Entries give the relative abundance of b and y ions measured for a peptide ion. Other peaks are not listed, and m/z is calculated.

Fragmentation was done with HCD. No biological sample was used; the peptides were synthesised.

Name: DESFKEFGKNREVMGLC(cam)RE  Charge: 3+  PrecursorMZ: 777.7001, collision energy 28
148.060	9	y1
245.077	30	b2
332.109	20	b3
632.300	7	y10^2
634.298	10	y5
696.348	73	y11^2
724.858	30	y12^2
734.347	10	b12^2
736.315	7	b6
765.338	8	y6
798.393	79	y13^2
862.914	100	y14^2
926.961	66	y15^2
1000.496	20	y16^2
1044.012	36	y17^2

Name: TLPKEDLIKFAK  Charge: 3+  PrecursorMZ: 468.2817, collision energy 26
147.113	2	y1
215.139	11	b2
218.150	1	y2
247.160	1	y4^2
303.702	1	y5^2
360.244	2	y6^2
365.218	2	y3
417.758	1	y7^2
482.279	1	y8^2
493.313	4	y4
546.327	5	y9^2
594.853	100	y10^2
606.397	2	y5
651.395	1	y11^2
684.356	1	b6
719.481	1	y6
797.440	1	b7
834.508	2	y7
910.524	1	b8
963.551	6	y8
1091.646	1	y9

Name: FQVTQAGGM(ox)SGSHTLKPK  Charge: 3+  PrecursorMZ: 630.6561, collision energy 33
147.113	6	y1
244.166	55	y2
276.134	100	b2
372.261	11	y3
375.203	12	b3
476.250	2	b4
477.772	2	y9^2
485.345	4	y4
579.800	4	y11^2
586.392	6	y5
608.311	21	y12^2
643.830	22	y13^2
707.859	9	y14^2
723.451	2	y6
732.367	2	b7
758.383	31	y15^2
807.917	23	y16^2
810.483	1	y7
867.505	6	y8
954.537	9	y9
1158.594	2	y11
1215.615	8	y12
1286.652	9	y13

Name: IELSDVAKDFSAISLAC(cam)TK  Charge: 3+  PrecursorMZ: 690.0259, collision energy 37
147.113	18	y1
243.134	100	b2
248.160	30	y2
356.218	7	b3
408.191	57	y3
479.228	57	y4
486.256	7	b9^2
558.277	3	b5
592.312	31	y5
670.848	7	y12^2
679.344	95	y6
706.366	6	y13^2
728.383	3	b7
792.428	30	y7
813.414	5	y15^2
856.930	5	y16^2
863.466	20	y8
913.472	9	y17^2
950.498	16	y9
971.504	6	b9
1097.566	13	y10
1212.593	22	y11
1340.688	11	y12
1411.725	8	y13

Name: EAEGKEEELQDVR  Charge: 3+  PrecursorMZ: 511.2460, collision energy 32
175.119	15	y1
195.111	2	y3^2
201.087	6	b2
259.140	3	y4^2
274.187	100	y2
315.682	4	y5^2
380.203	1	y6^2
389.214	39	y3
509.246	1	y8^2
515.246	1	b5
517.273	70	y4
601.804	15	y10^2
630.357	26	y5
644.289	1	b6
666.326	7	y11^2
701.844	4	y12^2
759.400	9	y6
773.331	1	b7
888.442	7	y7
902.374	3	b8
1015.458	1	b9
1017.485	9	y8
1202.601	1	y10

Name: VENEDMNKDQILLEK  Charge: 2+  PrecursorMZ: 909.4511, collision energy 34
147.113	91	y1
229.118	72	b2
276.155	100	y2
343.161	35	b3
389.239	82	y3
472.204	17	b4
502.324	75	y4
587.231	18	b5
602.251	18	b10^2
615.408	22	y5
743.466	19	y6
795.396	14	y13^2
858.493	40	y7
986.588	22	y8
1075.436	22	b9
1100.631	25	y9
1203.495	44	b10
1316.579	24	b11

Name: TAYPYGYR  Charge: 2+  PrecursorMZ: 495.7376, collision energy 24
173.092	32	b2
175.119	3	y1
328.164	26	y5^2
336.155	21	b3
395.204	3	y3
409.695	71	y6^2
558.267	8	y4
655.320	100	y5
818.383	26	y6
889.420	2	y7

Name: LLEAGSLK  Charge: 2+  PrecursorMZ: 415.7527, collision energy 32
147.113	14	y1
227.175	23	b2
260.197	16	y2
347.229	8	y3
356.218	2	b3
359.211	1	y7^2
404.250	18	y4
475.287	39	y5
571.309	1	b6
604.330	100	y6
717.414	44	y7

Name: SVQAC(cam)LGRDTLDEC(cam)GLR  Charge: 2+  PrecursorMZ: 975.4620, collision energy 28
175.119	13	y1
315.166	4	b3
386.203	3	b4
505.255	20	y4
634.298	100	y5
749.325	5	y6
872.441	3	b8
963.456	23	y8
987.468	26	b9
1078.483	5	y9
1316.626	78	b12
1445.669	4	b13